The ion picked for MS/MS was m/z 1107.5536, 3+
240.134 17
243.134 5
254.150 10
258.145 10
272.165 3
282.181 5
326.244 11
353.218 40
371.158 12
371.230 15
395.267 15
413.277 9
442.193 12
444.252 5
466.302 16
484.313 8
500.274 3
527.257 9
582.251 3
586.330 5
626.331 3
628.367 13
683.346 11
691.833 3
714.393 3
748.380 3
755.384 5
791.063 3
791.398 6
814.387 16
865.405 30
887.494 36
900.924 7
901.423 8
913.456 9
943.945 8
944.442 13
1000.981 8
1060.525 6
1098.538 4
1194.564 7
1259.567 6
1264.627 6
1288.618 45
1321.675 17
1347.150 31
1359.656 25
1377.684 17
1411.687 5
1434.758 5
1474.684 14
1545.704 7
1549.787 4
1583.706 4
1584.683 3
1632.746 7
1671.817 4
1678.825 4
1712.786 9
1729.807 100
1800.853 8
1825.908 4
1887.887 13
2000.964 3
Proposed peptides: {"LEEKKPPEADMNIFEDIGDYVPSTTKTPR": "highly likely, 90%"}
Formula: C146H230N36O50S
Explained intensity: 22%
Cleavages seen: 10 of 28
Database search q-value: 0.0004
Protein match: Protein Red (Ik, Q9Z1M8)
Neutral mass: 3319.639 Da
Peaks accounted for:
mz,ion
887.494,y(8)
444.252,y(8) 2+
1321.675,y(12)
1434.758,y(13)
1549.787,y(14)
1678.825,y(15)
1825.908,y(16)
913.456,y(16) 2+
1347.150,y(24) 2+
243.134,b(2)
500.274,b(4)
628.367,b(5)
691.833,b(12) 2+
748.380,b(13) 2+
943.945,b(16) 2+
944.442,b(16) 2+ M+1

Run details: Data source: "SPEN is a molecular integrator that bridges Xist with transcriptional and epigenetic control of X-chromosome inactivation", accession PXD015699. Taxonomy: Mus musculus. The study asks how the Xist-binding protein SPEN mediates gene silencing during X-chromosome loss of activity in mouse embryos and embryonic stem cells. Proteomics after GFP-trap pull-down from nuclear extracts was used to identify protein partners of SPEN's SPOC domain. The sample: material: nuclear extract; extract: GFP-trap immunoprecipitate. The proteins had been digested by trypsin. The mass spectrometer used was Q Exactive HF-X, with HCD as the fragmentation method.